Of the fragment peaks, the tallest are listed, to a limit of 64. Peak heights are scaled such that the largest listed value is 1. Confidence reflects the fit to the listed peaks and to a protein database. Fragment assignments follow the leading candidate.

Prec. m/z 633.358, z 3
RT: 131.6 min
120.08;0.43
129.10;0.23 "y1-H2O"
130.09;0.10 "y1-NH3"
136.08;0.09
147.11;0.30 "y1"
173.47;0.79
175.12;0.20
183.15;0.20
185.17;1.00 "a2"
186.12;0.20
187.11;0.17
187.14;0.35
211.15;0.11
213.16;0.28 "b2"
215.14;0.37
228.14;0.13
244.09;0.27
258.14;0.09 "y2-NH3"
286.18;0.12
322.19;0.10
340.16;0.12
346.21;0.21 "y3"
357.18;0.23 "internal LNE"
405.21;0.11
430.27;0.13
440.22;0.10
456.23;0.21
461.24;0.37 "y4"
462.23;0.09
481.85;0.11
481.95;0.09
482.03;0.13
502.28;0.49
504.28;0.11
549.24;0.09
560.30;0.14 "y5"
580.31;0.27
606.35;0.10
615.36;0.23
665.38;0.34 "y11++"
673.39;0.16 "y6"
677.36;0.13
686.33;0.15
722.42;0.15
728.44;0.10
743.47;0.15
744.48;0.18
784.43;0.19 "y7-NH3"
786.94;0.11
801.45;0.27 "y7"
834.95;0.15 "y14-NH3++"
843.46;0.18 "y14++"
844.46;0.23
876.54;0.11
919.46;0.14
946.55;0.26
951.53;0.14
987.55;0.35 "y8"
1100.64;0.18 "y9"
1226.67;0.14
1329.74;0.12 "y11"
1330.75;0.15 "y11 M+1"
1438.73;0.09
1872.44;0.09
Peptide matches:
1. VLNELTQLK[+58.0055]QLVDAQK (prob. 75%)
Neutral mass: 1897.052 Da

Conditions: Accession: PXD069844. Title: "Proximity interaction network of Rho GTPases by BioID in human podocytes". Sample species: Homo sapiens. The sample: material: immortalized podocytes, streptavidin pulldown; treatment: BioID bait Rac1; genotype: wild type. The digest was prepared with trypsin. Analysis was carried out on Orbitrap Fusion.